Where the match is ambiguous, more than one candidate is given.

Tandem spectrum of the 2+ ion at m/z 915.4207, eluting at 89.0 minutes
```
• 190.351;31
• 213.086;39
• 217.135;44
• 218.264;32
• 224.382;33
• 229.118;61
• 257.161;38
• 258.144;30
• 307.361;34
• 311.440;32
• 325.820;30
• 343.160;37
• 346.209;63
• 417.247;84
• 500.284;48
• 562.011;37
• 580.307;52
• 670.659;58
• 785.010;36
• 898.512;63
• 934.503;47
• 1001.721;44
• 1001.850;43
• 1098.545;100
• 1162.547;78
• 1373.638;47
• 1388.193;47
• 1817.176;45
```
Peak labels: y(3) +AQK at 346.209 | y(4) +A at 417.247 | y(5) +Y at 580.307 | y(12) at 1373.638 | b(2) +LD at 229.118 | b(3) +N at 343.160 | y(2)-H2O at 257.161 | y(2)-NH3 at 258.144 | y(9)-CH4SO at 934.503
Candidates, best first:
  LDNNPDYSM[Oxidation]ALYAAQK | 0.90
Elemental formula: C79H120N20O28S; Monoisotopic mass: 1828.8302 Da; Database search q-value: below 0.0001; From protein: Lipoprotein, putative (CT0711, Q8KEH8); Residues: 88-103; Species: Chlorobaculum tepidum; Neutral mass: 1828.827 Da; Stretches of unproven order: L1-D2, P5-L11, A14-K16

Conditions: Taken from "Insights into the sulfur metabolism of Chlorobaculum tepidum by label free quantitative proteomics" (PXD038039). The sample was sourced from Chlorobaculum tepidum TLS. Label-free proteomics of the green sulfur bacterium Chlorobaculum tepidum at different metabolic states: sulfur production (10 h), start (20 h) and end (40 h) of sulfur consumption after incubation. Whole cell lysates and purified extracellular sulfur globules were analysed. Conditions of this sample: material: whole cell lysate; time: 20 hours post incubation. The protein sample was treated with trypsin for digestion. Ion dissociation was performed by HCD.